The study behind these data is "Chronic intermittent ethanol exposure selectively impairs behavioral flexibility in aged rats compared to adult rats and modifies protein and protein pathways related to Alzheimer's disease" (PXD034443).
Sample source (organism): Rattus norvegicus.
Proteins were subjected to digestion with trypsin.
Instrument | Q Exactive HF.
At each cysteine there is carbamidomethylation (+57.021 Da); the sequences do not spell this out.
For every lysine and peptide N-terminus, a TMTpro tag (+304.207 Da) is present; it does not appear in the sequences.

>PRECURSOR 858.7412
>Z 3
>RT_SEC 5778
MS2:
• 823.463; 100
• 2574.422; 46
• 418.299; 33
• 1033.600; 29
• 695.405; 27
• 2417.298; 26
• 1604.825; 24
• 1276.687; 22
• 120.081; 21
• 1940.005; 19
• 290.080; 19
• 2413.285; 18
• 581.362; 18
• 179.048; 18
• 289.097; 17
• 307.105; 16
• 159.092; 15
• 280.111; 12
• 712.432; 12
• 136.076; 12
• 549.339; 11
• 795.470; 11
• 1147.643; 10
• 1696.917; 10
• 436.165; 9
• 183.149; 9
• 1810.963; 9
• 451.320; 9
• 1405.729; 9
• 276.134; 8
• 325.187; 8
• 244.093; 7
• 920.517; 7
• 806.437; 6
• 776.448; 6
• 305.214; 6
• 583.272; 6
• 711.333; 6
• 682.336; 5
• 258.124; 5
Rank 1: LYNQPINEEQAWAVCFQC
Est. probability: 99%
Chemical formula: C108[13C]7H169N27[15N]2O34S2
Precursor mass error: +0.5 ppm
Share of listed intensity explained: 71%
Bonds covered: 12 of 17
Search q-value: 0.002
Peptide ends: one end was not made by the enzyme
Peaks accounted for: 823.463 = b4 | 418.299 = b1 | 1033.600 = b6 | 695.405 = b3 | 1604.825 = b11 | 1276.687 = b8 | 120.081 = imm. F | 290.080 = y2-NH3 | 581.362 = b2 | 179.048 = y1 | 289.097 = y2-H2O | 307.105 = y2 | 159.092 = imm. W | 136.076 = imm. Y | 795.470 = a4 | 1147.643 = b7 | 436.165 = y3-H2O | 1405.729 = b9 | 276.134 = internal FQ | 325.187 = internal PIN | 244.093 = internal NE | 920.517 = b5 | 806.437 = b4-NH3 | 305.214 = intact tag | 583.272 = internal PINEE | 711.333 = internal PINEEQ | 258.124 = internal AW